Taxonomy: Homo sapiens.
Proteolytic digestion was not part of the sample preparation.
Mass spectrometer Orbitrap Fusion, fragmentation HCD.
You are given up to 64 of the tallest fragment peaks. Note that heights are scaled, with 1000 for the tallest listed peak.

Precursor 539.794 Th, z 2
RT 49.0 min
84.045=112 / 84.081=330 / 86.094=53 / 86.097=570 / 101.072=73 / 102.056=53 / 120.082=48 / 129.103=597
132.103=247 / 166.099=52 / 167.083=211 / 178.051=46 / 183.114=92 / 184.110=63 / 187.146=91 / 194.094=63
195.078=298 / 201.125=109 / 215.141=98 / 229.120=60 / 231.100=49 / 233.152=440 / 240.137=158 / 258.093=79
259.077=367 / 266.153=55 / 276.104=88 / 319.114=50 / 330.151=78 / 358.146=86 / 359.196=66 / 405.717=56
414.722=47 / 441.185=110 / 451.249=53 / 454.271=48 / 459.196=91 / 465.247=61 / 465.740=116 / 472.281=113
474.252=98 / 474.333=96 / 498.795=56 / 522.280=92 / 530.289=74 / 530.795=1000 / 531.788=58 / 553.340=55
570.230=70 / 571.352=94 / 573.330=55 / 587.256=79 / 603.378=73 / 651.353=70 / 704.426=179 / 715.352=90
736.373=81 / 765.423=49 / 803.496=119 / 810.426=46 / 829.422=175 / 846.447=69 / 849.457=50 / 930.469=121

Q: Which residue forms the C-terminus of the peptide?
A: Residue: leucine or isoleucine (L/I).

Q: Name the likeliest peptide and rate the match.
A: QM[Oxidation]VTEKITL
Certainty: almost certain, 99%
Competing matches: none

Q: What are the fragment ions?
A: 84.045 E-H2O immonium; 84.081 K-NH3 immonium; 86.097 L/I immonium; 101.072 a1+; 102.056 E immonium; 132.103 y1+; 183.114 int VT-H2O; 201.125 int VT; 215.141 y2-H2O+; 231.100 int TE; 233.152 y2+; 258.093 b2-H2O+; 259.077 b2-NH3+; 276.104 b2+; 358.146 b3-NH3+; 359.196 int TEK; 414.722 b7-H2O++; 459.196 b4-NH3+; 465.247 b8-H2O++; 465.740 b8-NH3++; 472.281 int TEKI; 474.252 b8++; 474.333 y4+; 530.795 parent-H2O++; 587.256 b5-H2O+; 603.378 y5+; 704.426 y6+; 715.352 b6-H2O+; 803.496 y7+; 829.422 b7-NH3+; 846.447 b7+; 930.469 b8-NH3+

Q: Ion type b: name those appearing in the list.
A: b2, b7 and b8.

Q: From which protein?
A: Doublecortin domain-containing protein 2 (DCDC2, Q9UHG0), residues 171 to 179.

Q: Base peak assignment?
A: Identity of m/z 530.795: parent-H2O++ - the whole peptide after loss of water.